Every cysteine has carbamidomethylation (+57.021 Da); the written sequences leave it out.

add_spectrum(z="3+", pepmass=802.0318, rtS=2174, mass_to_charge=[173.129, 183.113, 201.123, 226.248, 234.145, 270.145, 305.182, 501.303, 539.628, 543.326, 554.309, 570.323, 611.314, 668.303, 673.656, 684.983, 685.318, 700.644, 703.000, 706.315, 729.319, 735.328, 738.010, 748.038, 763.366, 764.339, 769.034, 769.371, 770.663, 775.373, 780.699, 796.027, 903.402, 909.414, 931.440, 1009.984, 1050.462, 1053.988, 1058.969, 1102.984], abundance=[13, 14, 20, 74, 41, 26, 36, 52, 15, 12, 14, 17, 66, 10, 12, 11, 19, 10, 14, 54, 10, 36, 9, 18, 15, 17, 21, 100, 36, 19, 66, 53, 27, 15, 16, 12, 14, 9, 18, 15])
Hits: {"LSSPSDKDTPSM(ox)NTMKS(ph)PVASK": "50%", "LSSPSDKDTPSMNTM(ox)KS(ph)PVASK": "35%"}
Neutral mass: 2403.074 Da
Interpreted peaks for the leading candidate: 173.129: a2, 183.113: b2-H2O, 201.123: b2, 234.145: y2, 270.145: b3-H2O, 305.182: y3, 501.303: y5, 570.323: y6-H3PO4, 668.303: y6, 706.315: y19+++, 735.328: y20+++, 764.339: y21+++, 769.371: prec-H3PO4+++, 780.699: prec-CH4SO+++, 796.027: prec-H2O+++, 903.402: b17-H3PO4++, 909.414: y16++, 931.440: b9, 1009.984: y19-H3PO4++, 1050.462: b19++, 1058.969: y19++

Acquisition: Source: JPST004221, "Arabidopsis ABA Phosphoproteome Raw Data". organism=Arabidopsis thaliana. Conditions of this sample: strain: Col-0; genotype: wild type; material: shoot; treatment: abscisic acid (ABA); dose: 50 µM; time: 90 min; extract: phosphopeptide enrichment (HAMMOC). The protease here was trypsin. Acquisition details: instrument Q Exactive, fragmentation HCD.